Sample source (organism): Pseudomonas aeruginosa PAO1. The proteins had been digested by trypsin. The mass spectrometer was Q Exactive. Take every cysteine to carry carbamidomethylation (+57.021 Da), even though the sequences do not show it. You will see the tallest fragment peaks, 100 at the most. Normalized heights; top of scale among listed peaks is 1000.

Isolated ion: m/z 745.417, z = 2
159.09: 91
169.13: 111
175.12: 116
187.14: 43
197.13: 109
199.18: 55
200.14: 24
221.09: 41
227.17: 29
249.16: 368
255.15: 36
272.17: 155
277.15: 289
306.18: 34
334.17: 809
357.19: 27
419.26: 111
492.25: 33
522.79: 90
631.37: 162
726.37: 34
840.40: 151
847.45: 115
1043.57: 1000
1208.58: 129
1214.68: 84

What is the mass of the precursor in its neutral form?
Neutral mass = 2 × (m/z − 1.00728) = 1488.819 Da.

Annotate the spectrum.
* 175.12 = y1
* 631.37 = y5
* 847.45 = y7
* 1043.57 = y9
* 277.15 = b2
* 334.17 = b3
* 249.16 = a2
* 306.18 = a3
* 169.13 = PV-CO internal
* 197.13 = PV internal
* 221.09 = YG internal

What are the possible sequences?
1) IYGIPVTDLETLR (prob. 0.99)
Apparently also in the isolation window: WLGIEWDEGPDVGGPHGPYR, charge 3, m/z 746.35; its peaks: b3 357.19, y4 492.25, y8 840.40, y12 1208.58